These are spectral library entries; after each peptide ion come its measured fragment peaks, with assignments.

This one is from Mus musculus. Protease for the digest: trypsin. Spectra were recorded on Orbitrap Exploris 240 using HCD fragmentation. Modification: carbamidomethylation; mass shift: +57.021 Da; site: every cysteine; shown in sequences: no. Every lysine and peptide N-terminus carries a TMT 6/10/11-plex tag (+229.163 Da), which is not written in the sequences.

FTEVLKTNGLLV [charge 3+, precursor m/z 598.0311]
118.085 / 14 y(1)
120.079 / 4 F immonium
136.073 / 6
172.069 / 5
185.162 / 9
228.102 / 5
230.166 / 48 intact tag
231.166 / 26 y(2)
273.115 / 9 internal TNG
328.181 / 6
330.265 / 5
338.177 / 6
349.239 / 6 a(1)
372.228 / 6
376.270 / 6
377.233 / 12 b(1)
386.254 / 4
471.341 / 4
478.280 / 11 b(2)
483.614 / 8
501.315 / 5
574.867 / 12
575.369 / 12
579.324 / 7 a(3)
588.864 / 35 b(6)++
589.365 / 40 b(6)++ isotope
607.320 / 60 b(3)
620.336 / 5
625.389 / 9
630.372 / 11
630.884 / 7
639.388 / 16 b(7)++
678.393 / 8 a(4)
682.410 / 13
696.407 / 45 b(8)++
696.908 / 48 b(8)++ isotope
698.428 / 5
702.920 / 5
703.369 / 4
703.422 / 6
705.379 / 4
706.385 / 39 b(4)
710.921 / 18
711.421 / 27
715.455 / 6
715.913 / 6 b(9)-H2O++
716.412 / 7 b(9)-H2O++ isotope
724.917 / 89 b(9)++
725.418 / 100 b(9)++ isotope
743.447 / 11
758.950 / 9
759.449 / 13
767.461 / 32
767.962 / 46
781.458 / 9 b(10)++
781.959 / 12 b(10)++ isotope
819.467 / 12 b(5)
828.537 / 5
1021.606 / 4
1072.605 / 4
1291.702 / 7
1294.717 / 6
1376.797 / 6
1379.802 / 6
Probability correct: 0.99

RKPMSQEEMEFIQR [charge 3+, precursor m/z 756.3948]
112.085 / 9 R-NH3 immonium
116.069 / 11
120.079 / 58 F immonium
156.121 / 11
158.090 / 11 y(1)-NH3
158.134 / 7
175.116 / 92 y(1)
230.166 / 58 intact tag
261.086 / 8 internal EM
268.136 / 12
269.120 / 13
286.147 / 25 y(2)-NH3
303.173 / 13 y(2)
344.244 / 23
349.753 / 10
358.265 / 27
363.750 / 9 b(2)-NH3++
372.263 / 8 b(2)++
386.266 / 24 b(1)
403.292 / 7
416.255 / 8 y(3)
477.795 / 8 b(4)-NH3++
482.265 / 14
515.826 / 8
526.276 / 8
563.321 / 46 y(4)
568.956 / 21
579.854 / 13
593.850 / 7 b(6)++
644.374 / 18
649.860 / 10 b(7)-NH3++
658.371 / 19 b(7)++
692.362 / 9 y(5)
708.894 / 16
709.394 / 16
714.379 / 26 b(8)-NH3++
722.891 / 58 b(8)++
750.719 / 53 prec-NH3+++
751.053 / 100 prec-NH3+++ isotope
774.916 / 11
779.899 / 10 b(9)-NH3++
788.411 / 27 b(9)++
823.398 / 28 y(6)
838.934 / 40
844.417 / 29 b(10)-NH3++
847.903 / 7
852.931 / 97 b(10)++
912.466 / 20
918.455 / 8
926.463 / 25 b(11)++
926.964 / 34 b(11)++ isotope
941.459 / 7 y(13)++
941.956 / 9 y(13)++ isotope
952.441 / 20 y(7)
983.006 / 7 b(12)++
1020.010 / 7
1046.513 / 18
1047.014 / 54
1055.027 / 27
1055.527 / 72
1081.481 / 13 y(8)
1209.533 / 8 y(9)
1296.571 / 11 y(10)
1524.658 / 35 y(12)
Probability correct: 0.99

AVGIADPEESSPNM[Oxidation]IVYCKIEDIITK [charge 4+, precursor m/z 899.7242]
110.070 / 4
120.079 / 7
136.074 / 4 Y immonium
167.079 / 3
169.131 / 3
184.105 / 3 internal PN-CO
187.068 / 3 internal AD
199.105 / 6 internal PE-CO
212.100 / 12 internal PN
227.099 / 16 internal PE
230.166 / 22 intact tag
248.177 / 3
273.209 / 3 a(1)
295.135 / 3
301.202 / 7 b(1)
356.140 / 10 internal PEE
359.133 / 12 internal PNM[Oxidation]
372.276 / 3 a(2)
376.270 / 16 y(1)
400.270 / 8 b(2)
425.160 / 8
427.246 / 3
457.290 / 11 b(3)
472.215 / 6 internal PNM[Oxidation]I
473.321 / 3
477.316 / 17 y(2)
542.378 / 5 a(4)
570.372 / 20 b(4)
590.398 / 13 y(3)
592.340 / 5
641.408 / 19 b(5)
681.347 / 3 internal YCK
703.479 / 13 y(4)
705.422 / 3
709.945 / 3
756.432 / 100 b(6)
789.457 / 7 y(9)++
818.508 / 6 y(5)
829.919 / 3
870.986 / 16 y(10)++
871.489 / 20 y(10)++ isotope
913.825 / 4
920.521 / 14 y(11)++
921.021 / 23 y(11)++ isotope
947.546 / 10 y(6)
977.062 / 7 y(12)++
977.563 / 9 y(12)++ isotope
982.522 / 11 b(8)
1019.083 / 6
1038.490 / 5
1060.625 / 4 y(7)
1076.104 / 6
1111.562 / 7 b(9)
1124.124 / 7
1124.629 / 13
1137.564 / 4
1156.623 / 5
1168.145 / 3
1198.595 / 4 b(10)
1211.657 / 3
1250.639 / 4
1267.619 / 4 b(11)-H2O
1285.626 / 3 b(11)
1286.632 / 3 b(11) isotope
Probability correct: 0.99